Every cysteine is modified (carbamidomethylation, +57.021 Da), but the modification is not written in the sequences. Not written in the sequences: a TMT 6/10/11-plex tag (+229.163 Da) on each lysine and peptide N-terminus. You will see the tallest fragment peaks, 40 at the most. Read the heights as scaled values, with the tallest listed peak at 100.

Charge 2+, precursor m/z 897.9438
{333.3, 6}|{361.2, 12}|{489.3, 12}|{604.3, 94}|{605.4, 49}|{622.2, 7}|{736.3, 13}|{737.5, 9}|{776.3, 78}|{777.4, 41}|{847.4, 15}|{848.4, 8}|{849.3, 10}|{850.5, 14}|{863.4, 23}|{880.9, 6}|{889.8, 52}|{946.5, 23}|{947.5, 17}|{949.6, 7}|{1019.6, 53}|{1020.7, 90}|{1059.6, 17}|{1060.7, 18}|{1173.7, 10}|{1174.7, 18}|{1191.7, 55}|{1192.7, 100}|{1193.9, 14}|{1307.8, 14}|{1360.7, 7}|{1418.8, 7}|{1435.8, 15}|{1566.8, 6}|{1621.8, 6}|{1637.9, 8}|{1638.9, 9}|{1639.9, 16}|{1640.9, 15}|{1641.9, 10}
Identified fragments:
mz,ion
622.2,y_4
736.3,y_5 +N
849.3,y_6 +I
1019.6,y_8 +AV
1191.7,y_10 +GD
361.2,b_1 +M
489.3,b_2 +Q
604.3,b_3 +D
776.3,b_5 +GD
847.4,b_6 +A
946.5,b_7 +V
1059.6,b_8 +I
1173.7,b_9 +N
333.3,a_1
889.8,parent-NH3++
605.4,b_3 isotope
777.4,b_5 isotope
848.4,b_6 isotope
947.5,b_7 isotope
Peptide matches:
1. MQDGDAVINWNFR: near certain, 99%
Elemental formula: C76[13C]4H120N21[15N]O23S
Matched intensity: 58%
Bonds covered: 8 of 12
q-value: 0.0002
Observed mass: 1793.873 Da
Order taken from the database: G4-D5, W10-R13

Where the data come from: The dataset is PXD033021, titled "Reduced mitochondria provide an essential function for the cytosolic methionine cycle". The sample comes from Paratrimastix pyriformis. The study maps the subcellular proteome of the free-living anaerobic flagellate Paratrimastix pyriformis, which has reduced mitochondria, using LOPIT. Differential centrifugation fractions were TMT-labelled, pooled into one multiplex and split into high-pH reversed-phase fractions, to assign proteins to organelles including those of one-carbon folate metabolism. Conditions of this sample: material: cells; tmt channels: differential centrifugation subcellular fractions (LOPIT). Protein cleavage by trypsin. Precursors were fragmented using CID; instrument: Orbitrap Fusion. Fragment m/z values are accurate only to about 0.5.